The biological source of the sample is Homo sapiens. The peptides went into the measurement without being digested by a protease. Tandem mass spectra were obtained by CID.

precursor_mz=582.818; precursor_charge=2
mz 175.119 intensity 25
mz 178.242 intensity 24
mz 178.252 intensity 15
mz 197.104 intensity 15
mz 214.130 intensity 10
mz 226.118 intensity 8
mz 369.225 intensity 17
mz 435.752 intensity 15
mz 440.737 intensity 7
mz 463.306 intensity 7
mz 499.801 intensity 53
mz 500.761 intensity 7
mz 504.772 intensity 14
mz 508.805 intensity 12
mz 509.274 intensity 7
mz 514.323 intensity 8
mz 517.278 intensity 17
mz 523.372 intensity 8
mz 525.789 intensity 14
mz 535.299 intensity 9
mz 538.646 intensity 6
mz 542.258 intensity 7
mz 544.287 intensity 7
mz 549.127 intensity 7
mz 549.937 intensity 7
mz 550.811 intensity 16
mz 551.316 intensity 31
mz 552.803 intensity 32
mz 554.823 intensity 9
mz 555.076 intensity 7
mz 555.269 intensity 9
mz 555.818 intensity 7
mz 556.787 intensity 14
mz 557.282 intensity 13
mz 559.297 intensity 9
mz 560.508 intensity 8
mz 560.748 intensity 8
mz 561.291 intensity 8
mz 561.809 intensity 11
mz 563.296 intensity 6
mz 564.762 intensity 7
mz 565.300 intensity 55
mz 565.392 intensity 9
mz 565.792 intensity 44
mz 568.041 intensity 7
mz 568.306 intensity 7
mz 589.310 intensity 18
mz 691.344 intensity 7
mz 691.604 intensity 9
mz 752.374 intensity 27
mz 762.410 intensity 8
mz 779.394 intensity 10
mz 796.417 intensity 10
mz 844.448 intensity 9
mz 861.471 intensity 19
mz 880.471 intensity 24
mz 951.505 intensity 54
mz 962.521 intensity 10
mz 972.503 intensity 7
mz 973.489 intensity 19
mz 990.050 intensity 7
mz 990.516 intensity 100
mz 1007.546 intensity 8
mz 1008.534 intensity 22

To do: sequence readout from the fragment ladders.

Given a precursor m/z of 582.818 and a charge of 2+, the neutral mass equals 1163.621 Da.

The y ladder begins at 19.018 (water plus a proton) and is read from the C-terminus:
y1 175.119: +156.101 = R
y? 589.310: +414.191 = unidentified residues
y? 752.374: +163.064 = Y
y? 880.471: +128.097 = K
y? 951.505: +71.034 = A
Subtract the last y ion from the whole peptide (MH+): 213.12 = a gap (could be G + R, or N + V, in either order)

b ladder from the N-terminus, baseline proton = 1.007:
b2 214.130: +213.123 = a gap (could be G + R, or N + V, in either order)
b? 762.410: +548.280 = unidentified residues
b? 861.471: +99.061 = V
b? 990.516: +129.045 = E
Step from the final b ion to the whole peptide (MH+ - H2O): 156.10 = R

Given the precursor mass, the b ion at 762.410 and the y ion at 589.310 break bonds that are 186.08 apart: W

That gives [213.123]AKYWVER; these steps do not settle the rest.

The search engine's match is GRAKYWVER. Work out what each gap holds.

The gap of 213.123 is GR, calculated 213.123.
Total: 1163.620 Da calculated, 1163.621 Da from the precursor.

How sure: firm, 99%
Marked peaks: 990.52 (b8+), 951.51 (y7+), 752.37 (y5+), 175.12 (y1+), 880.47 (y6+), 973.49 (b8-NH3+), 861.47 (b7+), 589.31 (y4+), 197.10 (b2-NH3+), 962.52 (a8+), 214.13 (b2+), 559.30 (b5-NH3+), 844.45 (b7-NH3+), 762.41 (b6+), 972.50 (b8-H2O+), 440.74 (y6++)